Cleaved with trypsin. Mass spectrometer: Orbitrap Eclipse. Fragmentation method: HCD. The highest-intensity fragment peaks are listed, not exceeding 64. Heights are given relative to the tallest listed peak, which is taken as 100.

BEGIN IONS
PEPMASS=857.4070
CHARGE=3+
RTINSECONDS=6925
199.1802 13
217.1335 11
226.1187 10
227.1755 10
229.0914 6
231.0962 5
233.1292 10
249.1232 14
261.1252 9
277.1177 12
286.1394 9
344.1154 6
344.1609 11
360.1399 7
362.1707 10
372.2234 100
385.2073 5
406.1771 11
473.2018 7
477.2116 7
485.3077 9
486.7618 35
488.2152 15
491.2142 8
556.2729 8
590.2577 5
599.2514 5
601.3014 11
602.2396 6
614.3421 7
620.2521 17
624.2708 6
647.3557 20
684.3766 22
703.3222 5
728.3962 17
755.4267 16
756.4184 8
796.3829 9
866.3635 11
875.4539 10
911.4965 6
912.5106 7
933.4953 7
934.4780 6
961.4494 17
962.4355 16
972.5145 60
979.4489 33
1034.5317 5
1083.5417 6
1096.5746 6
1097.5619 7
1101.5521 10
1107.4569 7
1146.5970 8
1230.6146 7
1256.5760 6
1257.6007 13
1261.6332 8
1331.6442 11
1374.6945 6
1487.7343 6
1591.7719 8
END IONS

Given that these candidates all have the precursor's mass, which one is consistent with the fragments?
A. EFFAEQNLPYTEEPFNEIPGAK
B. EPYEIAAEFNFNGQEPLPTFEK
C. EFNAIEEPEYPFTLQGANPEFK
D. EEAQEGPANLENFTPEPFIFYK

A fits best.

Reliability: 99%
Peak identities:
m/z 372.2234: y4
m/z 972.5145: y9
m/z 486.7618: y9++
m/z 979.4489: b8
m/z 728.3962: y7
m/z 961.4494: b8-H2O
m/z 620.2521: int. PYTEE
m/z 962.4355: b8-NH3
m/z 488.2152: int. EPFN
m/z 249.1232: a2
m/z 277.1177: b2
m/z 601.3014: int. PFNEI
m/z 1331.6442: y12
m/z 866.3635: b7
m/z 344.1609: int. PYT-H2O
m/z 406.1771: b3-H2O
m/z 233.1292: int. PY-CO
m/z 226.1187: int. PGA
m/z 1101.5521: y10
m/z 362.1707: int. PYT
m/z 875.4539: y8
m/z 261.1252: int. PY
m/z 796.3829: y14++
m/z 485.3077: y5
m/z 491.2142: int. PYTE
m/z 1591.7719: y14
m/z 477.2116: b4-H2O
m/z 360.1399: int. TEE
m/z 1230.6146: y11
m/z 614.3421: y6
m/z 1083.5417: y10-H2O
m/z 624.2708: b5
m/z 231.0962: int. TE